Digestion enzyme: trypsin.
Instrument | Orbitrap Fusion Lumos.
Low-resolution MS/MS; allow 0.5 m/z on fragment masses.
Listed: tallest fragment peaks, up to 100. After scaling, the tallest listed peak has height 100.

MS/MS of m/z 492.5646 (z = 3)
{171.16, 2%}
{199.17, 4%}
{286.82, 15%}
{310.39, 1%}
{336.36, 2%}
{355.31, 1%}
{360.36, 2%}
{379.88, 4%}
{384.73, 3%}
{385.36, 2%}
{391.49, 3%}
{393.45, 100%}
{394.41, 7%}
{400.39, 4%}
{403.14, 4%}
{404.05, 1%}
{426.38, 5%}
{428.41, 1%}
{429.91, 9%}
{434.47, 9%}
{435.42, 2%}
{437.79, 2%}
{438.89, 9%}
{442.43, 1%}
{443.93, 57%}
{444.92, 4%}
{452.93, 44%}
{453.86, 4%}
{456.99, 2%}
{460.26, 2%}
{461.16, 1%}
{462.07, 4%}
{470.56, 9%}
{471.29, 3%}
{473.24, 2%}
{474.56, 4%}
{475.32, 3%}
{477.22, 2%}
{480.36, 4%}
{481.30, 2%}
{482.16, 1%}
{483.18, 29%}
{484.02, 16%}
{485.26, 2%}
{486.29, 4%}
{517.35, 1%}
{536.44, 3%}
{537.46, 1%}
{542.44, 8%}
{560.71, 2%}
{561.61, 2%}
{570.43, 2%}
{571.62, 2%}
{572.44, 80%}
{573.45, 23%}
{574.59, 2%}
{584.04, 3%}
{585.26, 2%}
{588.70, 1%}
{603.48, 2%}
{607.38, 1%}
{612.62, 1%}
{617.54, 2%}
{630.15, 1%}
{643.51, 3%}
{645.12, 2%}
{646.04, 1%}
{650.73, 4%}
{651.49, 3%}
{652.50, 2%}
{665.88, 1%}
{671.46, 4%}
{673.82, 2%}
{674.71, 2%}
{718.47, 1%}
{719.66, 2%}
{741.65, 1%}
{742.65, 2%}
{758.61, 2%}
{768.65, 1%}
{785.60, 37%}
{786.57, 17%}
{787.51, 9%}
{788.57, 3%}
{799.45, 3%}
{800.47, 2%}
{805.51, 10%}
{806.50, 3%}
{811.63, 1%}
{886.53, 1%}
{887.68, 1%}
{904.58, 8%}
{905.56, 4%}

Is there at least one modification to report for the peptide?
No.

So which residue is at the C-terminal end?
Lysine, K.

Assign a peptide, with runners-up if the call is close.
RAEMDDSVPDAAAK - confident, 99%

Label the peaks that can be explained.
y_6 at 572.44; y_6^2+ at 286.82; y_7 +V at 671.46; y_8 +S at 758.61; y_8^2+ at 379.88; b_7 at 805.51; b_8 +V at 904.58; b_8^2+ at 452.93; b_4-H2O at 470.56; b_8-H2O^2+ at 443.93; y_6 isotope at 573.45; b_7 isotope at 806.50; b_8 isotope at 905.56